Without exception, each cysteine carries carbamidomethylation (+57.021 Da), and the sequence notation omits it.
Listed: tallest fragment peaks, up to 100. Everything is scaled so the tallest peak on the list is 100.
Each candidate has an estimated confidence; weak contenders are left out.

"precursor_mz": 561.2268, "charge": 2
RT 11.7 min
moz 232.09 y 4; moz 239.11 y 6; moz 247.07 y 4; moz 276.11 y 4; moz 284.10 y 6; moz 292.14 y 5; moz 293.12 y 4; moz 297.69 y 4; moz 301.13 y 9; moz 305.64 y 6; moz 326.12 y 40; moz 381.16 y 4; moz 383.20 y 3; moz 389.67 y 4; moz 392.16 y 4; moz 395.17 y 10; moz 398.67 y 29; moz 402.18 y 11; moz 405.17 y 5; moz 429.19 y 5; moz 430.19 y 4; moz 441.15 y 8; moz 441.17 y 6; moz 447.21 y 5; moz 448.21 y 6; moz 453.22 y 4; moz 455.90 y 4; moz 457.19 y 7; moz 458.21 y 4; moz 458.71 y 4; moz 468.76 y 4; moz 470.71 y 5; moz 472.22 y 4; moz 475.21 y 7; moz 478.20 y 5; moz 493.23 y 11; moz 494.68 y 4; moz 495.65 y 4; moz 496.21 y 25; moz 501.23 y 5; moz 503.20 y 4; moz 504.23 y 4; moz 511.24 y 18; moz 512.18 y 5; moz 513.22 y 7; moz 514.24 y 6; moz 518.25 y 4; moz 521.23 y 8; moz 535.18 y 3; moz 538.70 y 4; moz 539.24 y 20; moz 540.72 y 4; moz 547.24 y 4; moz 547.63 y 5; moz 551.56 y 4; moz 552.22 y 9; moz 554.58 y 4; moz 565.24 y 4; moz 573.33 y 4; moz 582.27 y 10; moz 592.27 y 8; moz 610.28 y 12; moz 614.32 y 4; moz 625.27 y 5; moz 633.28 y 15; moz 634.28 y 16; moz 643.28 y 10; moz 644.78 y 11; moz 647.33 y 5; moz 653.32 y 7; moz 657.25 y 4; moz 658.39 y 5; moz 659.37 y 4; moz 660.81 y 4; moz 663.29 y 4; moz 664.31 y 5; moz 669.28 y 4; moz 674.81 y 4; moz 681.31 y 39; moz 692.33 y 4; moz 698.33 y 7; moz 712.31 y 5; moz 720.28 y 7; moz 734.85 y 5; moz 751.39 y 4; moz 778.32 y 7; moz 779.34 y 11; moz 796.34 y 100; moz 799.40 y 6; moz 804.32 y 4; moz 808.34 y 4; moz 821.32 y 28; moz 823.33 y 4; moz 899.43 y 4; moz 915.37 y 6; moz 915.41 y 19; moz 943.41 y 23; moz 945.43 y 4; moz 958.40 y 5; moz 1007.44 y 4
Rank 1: YHTHAADFC
Confidence: confident
Could also be: nothing close
Calculated mass: 1120.4396 Da
Precursor error: -0.5 ppm
Termini: one end was not made by the enzyme
Peaks accounted for: internal HT at 239.11, b2 at 301.13, b5(2+) at 305.64, y2 at 326.12, b7-H2O(2+) at 389.67, internal HAAD at 395.17, b7(2+) at 398.67, b3 at 402.18, internal AADF at 405.17, internal HTHA at 447.21, a4 at 511.24, y4 at 512.18, b4-H2O at 521.23, b4 at 539.24, parent-H2O(2+) at 552.22, b5-H2O at 592.27, b5 at 610.28, a6 at 653.32, b6-H2O at 663.29, b6 at 681.31, y6 at 720.28, b7-H2O at 778.32, b7 at 796.34, y7 at 821.32, a8 at 915.41, b8 at 943.41, y8 at 958.40

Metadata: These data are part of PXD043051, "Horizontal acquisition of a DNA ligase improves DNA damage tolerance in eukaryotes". Sample organism: Adineta vaga. Soluble protein extraction by Dounce lysis, dialysis, FASP tryptic digestion, nanoUHPLC (C18 25 cm) on timsTOF Pro (Bruker) nanoLC-MS/MS. Digestion was done with trypsin. The measurements were made on timsTOF Pro.